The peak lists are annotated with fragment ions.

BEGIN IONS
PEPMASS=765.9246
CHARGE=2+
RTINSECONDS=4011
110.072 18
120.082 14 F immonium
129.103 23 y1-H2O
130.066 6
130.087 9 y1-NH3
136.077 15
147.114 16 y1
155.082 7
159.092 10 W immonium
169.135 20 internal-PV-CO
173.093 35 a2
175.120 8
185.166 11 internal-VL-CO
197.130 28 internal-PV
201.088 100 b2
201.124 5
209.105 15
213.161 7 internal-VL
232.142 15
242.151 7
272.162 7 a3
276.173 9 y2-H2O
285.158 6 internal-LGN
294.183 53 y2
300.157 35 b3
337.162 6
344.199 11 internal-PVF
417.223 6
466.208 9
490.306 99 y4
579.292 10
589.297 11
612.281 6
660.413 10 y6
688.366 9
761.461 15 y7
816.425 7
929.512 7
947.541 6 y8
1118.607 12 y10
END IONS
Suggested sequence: AEVLGNWTGIPVFK - firm, 99%
Monoisotopic mass: 1529.8242 Da | Bond coverage: 9 of 13 | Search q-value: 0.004 | Organism: Mycolicibacterium smegmatis | Measured neutral mass: 1529.835 Da | Cleavage: one end was not made by the enzyme

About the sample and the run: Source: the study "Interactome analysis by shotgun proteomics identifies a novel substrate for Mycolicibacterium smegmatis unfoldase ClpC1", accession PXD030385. Source species: Mycolicibacterium smegmatis MC2 155. Sample conditions: strain: MC2155; treatment: anti-FLAG co-immunoprecipitation. Proteins were proteolysed with trypsin. Acquisition was done on Q Exactive.